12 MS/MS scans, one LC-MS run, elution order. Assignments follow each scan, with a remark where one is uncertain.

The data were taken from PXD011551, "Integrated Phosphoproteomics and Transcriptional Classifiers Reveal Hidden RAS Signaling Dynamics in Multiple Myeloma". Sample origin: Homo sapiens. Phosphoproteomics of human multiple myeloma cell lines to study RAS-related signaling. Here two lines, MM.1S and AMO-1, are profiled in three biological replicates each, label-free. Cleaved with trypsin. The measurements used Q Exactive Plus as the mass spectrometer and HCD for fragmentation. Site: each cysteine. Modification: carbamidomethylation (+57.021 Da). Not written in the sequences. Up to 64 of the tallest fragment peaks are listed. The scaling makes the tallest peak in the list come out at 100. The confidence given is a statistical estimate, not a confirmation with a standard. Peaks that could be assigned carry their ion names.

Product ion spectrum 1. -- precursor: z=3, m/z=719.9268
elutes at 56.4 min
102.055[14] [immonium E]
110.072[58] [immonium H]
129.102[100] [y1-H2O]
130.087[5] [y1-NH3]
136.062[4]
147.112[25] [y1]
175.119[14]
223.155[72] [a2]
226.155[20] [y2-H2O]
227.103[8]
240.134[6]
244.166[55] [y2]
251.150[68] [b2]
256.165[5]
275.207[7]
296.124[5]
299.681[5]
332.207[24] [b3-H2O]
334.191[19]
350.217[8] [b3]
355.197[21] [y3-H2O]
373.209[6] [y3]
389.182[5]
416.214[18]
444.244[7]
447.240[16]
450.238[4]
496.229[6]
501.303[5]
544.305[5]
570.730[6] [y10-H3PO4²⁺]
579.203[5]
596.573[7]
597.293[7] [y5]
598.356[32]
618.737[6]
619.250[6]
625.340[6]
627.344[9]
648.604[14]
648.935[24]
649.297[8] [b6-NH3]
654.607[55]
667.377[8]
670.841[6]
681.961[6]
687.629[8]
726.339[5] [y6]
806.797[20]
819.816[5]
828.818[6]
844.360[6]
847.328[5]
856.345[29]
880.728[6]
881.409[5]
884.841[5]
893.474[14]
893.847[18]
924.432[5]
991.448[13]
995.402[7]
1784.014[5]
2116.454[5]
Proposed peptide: HIVSNDSS[Phospho]DS[Phospho]DDESHEPK (about even, 40%); else HIVSNDS[Phospho]SDS[Phospho]DDESHEPK (less likely, 25%); else HIVSNDS[Phospho]S[Phospho]DSDDESHEPK (less likely, 10%); else HIVS[Phospho]NDSSDS[Phospho]DDESHEPK (less likely, 5%); else another sequence or form (less likely, 20%)
Observed mass: 2156.759 Da

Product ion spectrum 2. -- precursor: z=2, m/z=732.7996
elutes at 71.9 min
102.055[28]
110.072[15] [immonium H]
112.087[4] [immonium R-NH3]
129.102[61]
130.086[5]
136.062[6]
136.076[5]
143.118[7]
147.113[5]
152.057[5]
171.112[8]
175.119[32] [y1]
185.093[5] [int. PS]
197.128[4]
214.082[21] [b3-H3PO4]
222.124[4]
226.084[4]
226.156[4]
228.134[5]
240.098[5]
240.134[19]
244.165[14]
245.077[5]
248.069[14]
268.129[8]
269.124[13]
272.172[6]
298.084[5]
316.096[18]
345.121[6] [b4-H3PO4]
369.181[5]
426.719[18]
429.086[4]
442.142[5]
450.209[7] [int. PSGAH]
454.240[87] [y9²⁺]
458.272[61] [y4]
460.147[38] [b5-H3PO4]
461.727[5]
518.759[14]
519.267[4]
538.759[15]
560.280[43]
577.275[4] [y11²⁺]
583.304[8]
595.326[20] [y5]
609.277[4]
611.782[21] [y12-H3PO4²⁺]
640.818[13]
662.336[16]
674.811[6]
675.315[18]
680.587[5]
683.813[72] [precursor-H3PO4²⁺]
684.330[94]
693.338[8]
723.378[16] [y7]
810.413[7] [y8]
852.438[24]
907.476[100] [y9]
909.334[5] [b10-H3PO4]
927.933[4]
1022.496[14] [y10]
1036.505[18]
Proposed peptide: SGS[Phospho]MDPSGAHPSVR (highly likely, 95%); else S[Phospho]GSMDPSGAHPSVR (less likely, 5%)
Modifications: phosphorylation on S3; Monoisotopic mass: 1463.5864 Da; Matched intensity: 48%; Observed mass: 1463.585 Da; Residues whose order the peaks leave open: S1-S3, G8-A9, P11-V13

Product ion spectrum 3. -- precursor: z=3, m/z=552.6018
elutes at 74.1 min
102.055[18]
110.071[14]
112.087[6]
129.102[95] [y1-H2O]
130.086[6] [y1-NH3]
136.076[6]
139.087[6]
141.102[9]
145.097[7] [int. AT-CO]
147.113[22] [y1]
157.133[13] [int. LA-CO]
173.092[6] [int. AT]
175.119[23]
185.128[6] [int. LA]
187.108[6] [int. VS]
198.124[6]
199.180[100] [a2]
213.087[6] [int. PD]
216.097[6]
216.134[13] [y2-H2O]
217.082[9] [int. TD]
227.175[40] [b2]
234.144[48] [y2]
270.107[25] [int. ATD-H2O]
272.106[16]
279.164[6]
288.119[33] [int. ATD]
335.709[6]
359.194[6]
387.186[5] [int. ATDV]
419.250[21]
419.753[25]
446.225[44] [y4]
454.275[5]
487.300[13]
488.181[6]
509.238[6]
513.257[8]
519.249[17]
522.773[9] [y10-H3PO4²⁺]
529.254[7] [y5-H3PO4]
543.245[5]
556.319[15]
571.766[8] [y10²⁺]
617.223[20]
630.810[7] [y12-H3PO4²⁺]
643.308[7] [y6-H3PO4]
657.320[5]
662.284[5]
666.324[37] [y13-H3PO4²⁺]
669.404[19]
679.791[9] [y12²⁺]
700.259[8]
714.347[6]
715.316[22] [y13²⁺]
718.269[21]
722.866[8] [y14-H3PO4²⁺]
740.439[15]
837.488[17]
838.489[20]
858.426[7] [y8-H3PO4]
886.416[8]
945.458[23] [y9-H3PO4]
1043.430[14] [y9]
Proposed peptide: ILATDVSSKNT[Phospho]PDSK (highly likely, 90%); else ILATDVSS[Phospho]KNTPDSK (less likely, 5%)
Modifications: phosphorylation on T11; Monoisotopic mass: 1654.7815 Da; Matched intensity: 62%; Observed mass: 1654.784 Da; Residues whose order the peaks leave open: T4-D5, S7-T11, P12-D13

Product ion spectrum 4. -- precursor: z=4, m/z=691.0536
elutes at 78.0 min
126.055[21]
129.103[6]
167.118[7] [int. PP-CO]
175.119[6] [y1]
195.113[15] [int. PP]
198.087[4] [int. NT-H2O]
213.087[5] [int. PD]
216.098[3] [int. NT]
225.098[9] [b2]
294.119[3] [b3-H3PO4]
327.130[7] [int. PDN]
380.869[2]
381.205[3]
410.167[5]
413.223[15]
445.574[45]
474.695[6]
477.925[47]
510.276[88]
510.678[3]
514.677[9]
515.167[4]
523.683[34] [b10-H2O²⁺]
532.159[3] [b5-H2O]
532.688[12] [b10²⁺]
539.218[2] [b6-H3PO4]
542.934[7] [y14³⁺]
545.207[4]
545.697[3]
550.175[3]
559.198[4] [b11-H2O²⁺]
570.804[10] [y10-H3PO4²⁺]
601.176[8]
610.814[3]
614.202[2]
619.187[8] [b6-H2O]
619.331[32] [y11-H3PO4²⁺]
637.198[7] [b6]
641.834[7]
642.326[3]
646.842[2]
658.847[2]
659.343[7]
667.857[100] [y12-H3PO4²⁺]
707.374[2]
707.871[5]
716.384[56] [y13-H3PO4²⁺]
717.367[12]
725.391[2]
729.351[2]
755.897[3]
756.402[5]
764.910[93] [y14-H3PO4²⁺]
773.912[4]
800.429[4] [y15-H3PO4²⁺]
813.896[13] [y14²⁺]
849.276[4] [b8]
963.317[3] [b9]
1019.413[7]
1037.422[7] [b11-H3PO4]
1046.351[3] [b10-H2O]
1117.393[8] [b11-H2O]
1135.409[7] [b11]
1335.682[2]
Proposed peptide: SHS[Phospho]GTSPDNTAPPPPPPRPQPSHS[Phospho]R (about even, 45%); else SHS[Phospho]GTSPDNTAPPPPPPRPQPS[Phospho]HSR (less likely, 25%); else S[Phospho]HSGTSPDNTAPPPPPPRPQPSHS[Phospho]R (less likely, 10%); else S[Phospho]HSGTSPDNTAPPPPPPRPQPS[Phospho]HSR (less likely, 5%)
Observed mass: 2760.185 Da

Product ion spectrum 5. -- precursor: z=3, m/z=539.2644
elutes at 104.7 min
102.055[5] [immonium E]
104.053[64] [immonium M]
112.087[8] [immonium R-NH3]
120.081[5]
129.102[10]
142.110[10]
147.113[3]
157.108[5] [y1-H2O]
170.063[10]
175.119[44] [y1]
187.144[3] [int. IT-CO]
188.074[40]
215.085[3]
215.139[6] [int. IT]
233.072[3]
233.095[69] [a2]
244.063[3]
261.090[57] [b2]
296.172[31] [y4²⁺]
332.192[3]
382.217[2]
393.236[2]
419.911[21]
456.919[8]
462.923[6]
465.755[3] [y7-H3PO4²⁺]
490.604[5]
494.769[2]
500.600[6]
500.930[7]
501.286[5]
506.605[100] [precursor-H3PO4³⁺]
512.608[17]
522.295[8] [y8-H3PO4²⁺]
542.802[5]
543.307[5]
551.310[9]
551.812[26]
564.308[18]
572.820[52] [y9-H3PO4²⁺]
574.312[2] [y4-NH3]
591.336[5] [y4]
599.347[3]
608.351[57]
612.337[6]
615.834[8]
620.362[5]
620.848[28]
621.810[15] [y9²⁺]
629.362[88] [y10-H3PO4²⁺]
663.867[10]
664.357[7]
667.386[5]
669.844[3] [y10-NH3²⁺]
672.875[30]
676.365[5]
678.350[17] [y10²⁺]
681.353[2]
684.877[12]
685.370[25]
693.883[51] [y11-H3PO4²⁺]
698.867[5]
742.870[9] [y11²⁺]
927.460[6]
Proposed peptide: MEITIRNS[Phospho]PYRR (almost certain, 99%)
Modifications: phosphorylation on S8; Monoisotopic mass: 1614.7702 Da; Matched intensity: 59%; Observed mass: 1614.771 Da; Residues whose order the peaks leave open: T4-S8, P9-R11

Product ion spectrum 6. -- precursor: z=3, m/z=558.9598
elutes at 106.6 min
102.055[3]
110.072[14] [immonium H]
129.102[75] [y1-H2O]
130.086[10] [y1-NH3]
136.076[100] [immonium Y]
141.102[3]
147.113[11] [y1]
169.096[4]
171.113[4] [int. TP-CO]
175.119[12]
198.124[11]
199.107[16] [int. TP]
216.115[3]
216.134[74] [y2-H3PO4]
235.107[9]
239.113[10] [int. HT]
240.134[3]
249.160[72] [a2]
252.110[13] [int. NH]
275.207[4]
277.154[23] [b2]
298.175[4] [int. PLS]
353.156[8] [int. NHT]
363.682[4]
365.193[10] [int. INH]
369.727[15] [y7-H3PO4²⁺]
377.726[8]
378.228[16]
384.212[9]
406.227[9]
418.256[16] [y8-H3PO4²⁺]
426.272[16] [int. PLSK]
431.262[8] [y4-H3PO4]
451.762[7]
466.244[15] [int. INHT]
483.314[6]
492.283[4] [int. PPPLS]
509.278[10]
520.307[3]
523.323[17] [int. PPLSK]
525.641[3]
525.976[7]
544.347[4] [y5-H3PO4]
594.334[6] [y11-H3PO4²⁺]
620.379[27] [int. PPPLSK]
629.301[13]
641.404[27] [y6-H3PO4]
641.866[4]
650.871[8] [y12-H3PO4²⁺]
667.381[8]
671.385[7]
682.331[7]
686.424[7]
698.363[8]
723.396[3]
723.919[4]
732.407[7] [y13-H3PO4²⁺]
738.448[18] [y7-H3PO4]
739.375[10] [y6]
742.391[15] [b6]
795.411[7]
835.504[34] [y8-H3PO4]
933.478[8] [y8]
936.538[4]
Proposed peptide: LYINHTPPPLSKS[Phospho]K (highly likely, 85%); else LYINHTPPPLS[Phospho]KSK (less likely, 15%)
Modifications: phosphorylation on S13; Monoisotopic mass: 1673.8542 Da; Matched intensity: 77%; Observed mass: 1673.858 Da; Residues whose order the peaks leave open: L1-Y2, I3-T6, P9-S13

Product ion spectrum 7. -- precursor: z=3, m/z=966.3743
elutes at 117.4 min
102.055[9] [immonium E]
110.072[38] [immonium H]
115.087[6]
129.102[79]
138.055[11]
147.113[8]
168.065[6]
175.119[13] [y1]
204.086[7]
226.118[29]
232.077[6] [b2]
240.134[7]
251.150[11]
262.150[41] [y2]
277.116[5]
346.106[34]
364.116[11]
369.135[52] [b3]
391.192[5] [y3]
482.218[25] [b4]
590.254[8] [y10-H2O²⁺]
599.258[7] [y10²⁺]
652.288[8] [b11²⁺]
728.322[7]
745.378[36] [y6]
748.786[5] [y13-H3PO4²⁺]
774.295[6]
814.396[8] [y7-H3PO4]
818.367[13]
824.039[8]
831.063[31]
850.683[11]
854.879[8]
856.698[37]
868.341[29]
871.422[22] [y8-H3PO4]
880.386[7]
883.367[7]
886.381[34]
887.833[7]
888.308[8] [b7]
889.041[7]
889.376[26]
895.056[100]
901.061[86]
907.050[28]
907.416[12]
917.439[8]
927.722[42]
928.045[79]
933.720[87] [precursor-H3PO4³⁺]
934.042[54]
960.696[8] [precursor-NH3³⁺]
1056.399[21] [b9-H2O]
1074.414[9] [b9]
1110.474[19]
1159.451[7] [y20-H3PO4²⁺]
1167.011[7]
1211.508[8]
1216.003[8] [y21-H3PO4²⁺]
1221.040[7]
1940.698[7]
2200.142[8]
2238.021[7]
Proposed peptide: CAHLCMDSVKTS[Phospho]DDEVGS[Phospho]PKEESR (more likely than not, 70%); else CAHLCMDSVKT[Phospho]SDDEVGS[Phospho]PKEESR (less likely, 10%); else another sequence or form (less likely, 20%)
Observed mass: 2896.101 Da

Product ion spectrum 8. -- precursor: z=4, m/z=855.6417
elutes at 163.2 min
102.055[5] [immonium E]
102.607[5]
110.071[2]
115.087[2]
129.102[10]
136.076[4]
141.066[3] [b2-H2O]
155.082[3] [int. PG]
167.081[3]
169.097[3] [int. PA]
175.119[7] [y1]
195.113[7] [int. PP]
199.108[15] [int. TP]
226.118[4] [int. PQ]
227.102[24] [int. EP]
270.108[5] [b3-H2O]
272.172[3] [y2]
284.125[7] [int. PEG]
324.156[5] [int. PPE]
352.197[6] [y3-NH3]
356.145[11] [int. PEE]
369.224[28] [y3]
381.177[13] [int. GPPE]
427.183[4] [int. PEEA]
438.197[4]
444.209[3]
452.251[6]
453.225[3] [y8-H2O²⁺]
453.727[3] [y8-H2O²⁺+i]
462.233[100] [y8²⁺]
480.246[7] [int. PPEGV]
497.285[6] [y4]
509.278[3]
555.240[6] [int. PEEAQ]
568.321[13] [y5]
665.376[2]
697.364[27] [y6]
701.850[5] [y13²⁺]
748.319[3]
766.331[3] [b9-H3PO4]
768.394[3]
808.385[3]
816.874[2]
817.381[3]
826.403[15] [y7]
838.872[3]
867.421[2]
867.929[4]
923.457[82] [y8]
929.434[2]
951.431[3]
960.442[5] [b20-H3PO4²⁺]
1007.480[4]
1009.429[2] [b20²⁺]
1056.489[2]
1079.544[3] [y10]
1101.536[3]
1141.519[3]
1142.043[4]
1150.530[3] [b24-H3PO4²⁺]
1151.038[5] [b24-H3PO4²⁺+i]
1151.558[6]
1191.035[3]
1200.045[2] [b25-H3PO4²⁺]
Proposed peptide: GTEPS[Phospho]PGGTPQPSRPVS[Phospho]PAGPPEGVPEEAQPPR (about even, 40%); else GT[Phospho]EPSPGGTPQPSRPVS[Phospho]PAGPPEGVPEEAQPPR (less likely, 15%); else GTEPSPGGT[Phospho]PQPSRPVS[Phospho]PAGPPEGVPEEAQPPR (less likely, 15%); else GTEPS[Phospho]PGGTPQPS[Phospho]RPVSPAGPPEGVPEEAQPPR (less likely, 5%); else another sequence or form (less likely, 25%)
Observed mass: 3418.538 Da

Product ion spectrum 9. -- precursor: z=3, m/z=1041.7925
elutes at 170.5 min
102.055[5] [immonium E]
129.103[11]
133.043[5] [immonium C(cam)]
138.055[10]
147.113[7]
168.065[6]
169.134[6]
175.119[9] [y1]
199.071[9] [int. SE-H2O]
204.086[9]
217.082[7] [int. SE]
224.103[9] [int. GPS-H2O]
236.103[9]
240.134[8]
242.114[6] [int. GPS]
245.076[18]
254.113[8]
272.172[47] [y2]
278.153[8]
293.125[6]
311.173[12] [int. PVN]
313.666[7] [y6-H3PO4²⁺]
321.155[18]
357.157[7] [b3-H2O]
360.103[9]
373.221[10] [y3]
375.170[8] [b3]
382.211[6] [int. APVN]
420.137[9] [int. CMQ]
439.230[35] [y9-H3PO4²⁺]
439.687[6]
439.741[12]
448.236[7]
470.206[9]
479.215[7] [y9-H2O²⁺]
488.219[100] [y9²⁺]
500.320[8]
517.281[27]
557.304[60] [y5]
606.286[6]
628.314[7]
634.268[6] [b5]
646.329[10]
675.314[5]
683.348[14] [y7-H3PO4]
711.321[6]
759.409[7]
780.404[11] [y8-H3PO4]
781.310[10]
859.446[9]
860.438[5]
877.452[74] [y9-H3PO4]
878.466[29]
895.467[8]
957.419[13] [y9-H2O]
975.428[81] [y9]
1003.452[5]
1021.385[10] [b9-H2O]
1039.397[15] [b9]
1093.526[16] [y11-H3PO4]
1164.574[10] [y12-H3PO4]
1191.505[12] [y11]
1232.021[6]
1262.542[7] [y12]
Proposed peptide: LTCMQSCSAPVNAGPSSLASEPPGS[Phospho]PSTPR (highly likely, 90%)
Modifications: phosphorylation on S25; Monoisotopic mass: 3122.3508 Da; Matched intensity: 67%; Observed mass: 3122.356 Da; Residues whose order the peaks leave open: L1-C3, M4-Q5, S6-A9, P10-L18, S20-E21, P22-S25, P26-S27

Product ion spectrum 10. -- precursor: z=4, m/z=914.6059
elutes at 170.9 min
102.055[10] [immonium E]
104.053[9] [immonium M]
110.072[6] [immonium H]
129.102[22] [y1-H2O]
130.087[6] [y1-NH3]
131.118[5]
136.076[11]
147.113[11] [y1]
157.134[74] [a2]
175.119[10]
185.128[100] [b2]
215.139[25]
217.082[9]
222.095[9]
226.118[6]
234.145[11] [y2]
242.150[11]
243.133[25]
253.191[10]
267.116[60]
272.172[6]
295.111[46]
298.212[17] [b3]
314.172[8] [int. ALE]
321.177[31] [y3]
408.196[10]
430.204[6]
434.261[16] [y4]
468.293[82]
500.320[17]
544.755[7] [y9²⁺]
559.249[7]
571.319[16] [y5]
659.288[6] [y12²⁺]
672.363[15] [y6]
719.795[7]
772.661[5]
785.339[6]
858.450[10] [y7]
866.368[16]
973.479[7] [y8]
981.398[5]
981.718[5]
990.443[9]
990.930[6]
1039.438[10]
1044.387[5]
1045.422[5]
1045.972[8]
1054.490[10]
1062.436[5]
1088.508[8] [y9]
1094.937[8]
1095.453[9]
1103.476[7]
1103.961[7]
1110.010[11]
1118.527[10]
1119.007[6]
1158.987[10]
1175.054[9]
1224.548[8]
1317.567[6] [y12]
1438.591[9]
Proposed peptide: IALES[Phospho]EGRPEEQM[Oxidation]ES[Phospho]DNCSGGDDDWTHLSSK (about even, 40%); else IALES[Phospho]EGRPEEQM[Oxidation]ESDNCS[Phospho]GGDDDWTHLSSK (less likely, 30%); else IALESEGRPEEQM[Oxidation]ES[Phospho]DNCS[Phospho]GGDDDWTHLSSK (less likely, 15%)
Observed mass: 3654.394 Da

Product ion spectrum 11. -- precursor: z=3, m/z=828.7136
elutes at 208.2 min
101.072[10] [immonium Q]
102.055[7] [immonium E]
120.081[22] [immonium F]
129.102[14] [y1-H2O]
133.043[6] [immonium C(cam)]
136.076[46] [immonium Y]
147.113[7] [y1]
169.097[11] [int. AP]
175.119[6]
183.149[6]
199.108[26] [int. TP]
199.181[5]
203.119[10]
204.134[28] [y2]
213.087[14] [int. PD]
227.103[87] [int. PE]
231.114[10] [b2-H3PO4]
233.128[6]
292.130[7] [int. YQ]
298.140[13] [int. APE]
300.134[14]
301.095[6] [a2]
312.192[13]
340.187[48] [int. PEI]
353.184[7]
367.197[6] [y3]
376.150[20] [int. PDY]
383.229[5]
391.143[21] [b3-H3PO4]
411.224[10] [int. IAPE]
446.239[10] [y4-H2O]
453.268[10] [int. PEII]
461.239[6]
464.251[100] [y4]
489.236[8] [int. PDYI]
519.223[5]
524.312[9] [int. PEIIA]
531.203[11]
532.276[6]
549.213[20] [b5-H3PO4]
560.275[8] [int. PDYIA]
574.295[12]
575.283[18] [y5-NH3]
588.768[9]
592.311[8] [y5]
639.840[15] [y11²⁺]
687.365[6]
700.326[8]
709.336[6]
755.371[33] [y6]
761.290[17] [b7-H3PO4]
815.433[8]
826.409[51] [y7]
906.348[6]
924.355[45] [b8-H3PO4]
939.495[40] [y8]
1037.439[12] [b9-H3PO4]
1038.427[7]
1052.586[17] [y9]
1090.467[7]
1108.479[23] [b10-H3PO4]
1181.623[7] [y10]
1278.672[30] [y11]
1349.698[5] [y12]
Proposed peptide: T[Phospho]FCGTPDYIAPEIIAYQPYGK (about even, 60%); else TFCGT[Phospho]PDYIAPEIIAYQPYGK (about even, 40%)
Observed mass: 2483.119 Da

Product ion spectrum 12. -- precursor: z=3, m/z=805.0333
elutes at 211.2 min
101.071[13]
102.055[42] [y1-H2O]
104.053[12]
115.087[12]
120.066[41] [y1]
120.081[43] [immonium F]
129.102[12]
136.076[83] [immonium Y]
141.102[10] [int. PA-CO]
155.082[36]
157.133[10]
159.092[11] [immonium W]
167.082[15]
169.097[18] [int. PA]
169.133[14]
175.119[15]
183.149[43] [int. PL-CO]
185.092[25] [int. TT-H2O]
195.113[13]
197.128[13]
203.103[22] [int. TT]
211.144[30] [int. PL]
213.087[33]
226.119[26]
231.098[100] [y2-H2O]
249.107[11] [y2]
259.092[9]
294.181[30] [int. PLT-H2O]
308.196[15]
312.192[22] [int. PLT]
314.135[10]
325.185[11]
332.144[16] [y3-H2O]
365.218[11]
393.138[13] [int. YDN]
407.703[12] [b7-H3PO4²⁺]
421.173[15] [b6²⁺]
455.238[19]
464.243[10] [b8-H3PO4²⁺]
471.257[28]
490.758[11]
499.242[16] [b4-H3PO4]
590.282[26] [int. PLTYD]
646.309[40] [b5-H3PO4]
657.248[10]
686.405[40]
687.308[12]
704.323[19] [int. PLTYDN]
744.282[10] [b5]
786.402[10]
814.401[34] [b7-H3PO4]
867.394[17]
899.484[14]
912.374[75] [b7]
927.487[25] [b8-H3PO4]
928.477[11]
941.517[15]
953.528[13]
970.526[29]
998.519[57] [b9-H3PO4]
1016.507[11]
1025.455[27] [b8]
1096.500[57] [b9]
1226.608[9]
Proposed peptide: RWSS[Phospho]FPALAPLTYDNYTTET (about even, 55%); else RWS[Phospho]SFPALAPLTYDNYTTET (less likely, 35%)
Observed mass: 2412.078 Da